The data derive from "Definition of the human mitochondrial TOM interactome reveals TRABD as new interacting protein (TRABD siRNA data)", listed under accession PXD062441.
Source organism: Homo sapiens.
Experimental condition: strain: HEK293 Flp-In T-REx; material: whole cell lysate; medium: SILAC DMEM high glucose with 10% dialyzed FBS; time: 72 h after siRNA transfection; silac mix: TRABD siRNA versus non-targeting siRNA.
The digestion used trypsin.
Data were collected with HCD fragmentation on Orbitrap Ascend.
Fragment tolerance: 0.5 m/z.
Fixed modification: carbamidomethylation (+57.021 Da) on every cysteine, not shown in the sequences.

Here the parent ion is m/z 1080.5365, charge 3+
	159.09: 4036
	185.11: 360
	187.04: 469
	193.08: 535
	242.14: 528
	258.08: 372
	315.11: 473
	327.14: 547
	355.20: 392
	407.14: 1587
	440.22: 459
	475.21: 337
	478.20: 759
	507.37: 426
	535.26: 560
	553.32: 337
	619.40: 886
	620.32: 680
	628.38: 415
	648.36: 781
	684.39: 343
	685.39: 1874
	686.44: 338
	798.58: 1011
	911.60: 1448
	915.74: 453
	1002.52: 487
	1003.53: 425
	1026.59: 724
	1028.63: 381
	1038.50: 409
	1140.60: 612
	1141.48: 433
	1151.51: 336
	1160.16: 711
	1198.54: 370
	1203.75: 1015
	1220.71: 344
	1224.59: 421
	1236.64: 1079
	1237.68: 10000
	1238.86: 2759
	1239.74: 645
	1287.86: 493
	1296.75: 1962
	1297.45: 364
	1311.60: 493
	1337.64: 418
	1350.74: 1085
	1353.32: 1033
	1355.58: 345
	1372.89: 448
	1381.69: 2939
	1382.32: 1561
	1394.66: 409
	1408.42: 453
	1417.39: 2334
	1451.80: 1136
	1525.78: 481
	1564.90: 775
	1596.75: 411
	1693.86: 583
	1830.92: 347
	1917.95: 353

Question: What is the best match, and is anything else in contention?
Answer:
  GYWAGLDASAQTTSHELTIPNDLIGCIIGR[+10.0083], near certain, 99%

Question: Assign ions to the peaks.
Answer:
- 185.11: y(1)
- 242.14: y(2)
- 355.20: y(3)
- 628.38: y(5)
- 685.39: y(6)
- 798.58: y(7)
- 911.60: y(8)
- 1026.59: y(9)
- 1140.60: y(10)
- 1237.68: y(11)
- 619.40: y(11)^2+
- 1350.74: y(12)
- 1451.80: y(13)
- 1564.90: y(14)
- 1693.86: y(15)
- 1830.92: y(16)
- 1917.95: y(17)
- 1160.16: y(21)^2+
- 1203.75: y(22)^2+
- 1296.75: y(24)^2+
- 1353.32: y(25)^2+
- 1417.39: y(27)^2+
- 407.14: b(3)
- 478.20: b(4)
- 535.26: b(5)
- 648.36: b(6)
- 1220.71: y(11)-NH3
- 1287.86: y(24)-H2O^2+
- 1372.89: y(26)-H2O^2+
- 1408.42: y(27)-H2O^2+
- 193.08: a(2)
- 1381.69: y(26)^2+ or a(14)
- 159.09: imm. W
- 686.44: y(6) iso1
- 1141.48: y(10) iso1
- 1238.86: y(11) iso1

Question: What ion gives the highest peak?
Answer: Identity of m/z 1237.68: y(11) - the last 11 residues (PNDLIGCIIGR), charge 1+.

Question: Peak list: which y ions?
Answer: y1, y2, y3, y5, y6, y7, y8, y9, y10, y11, y12, y13, y14, y15, y16, y17, y21, y22, y24, y25 and y27.

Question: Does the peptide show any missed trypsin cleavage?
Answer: No.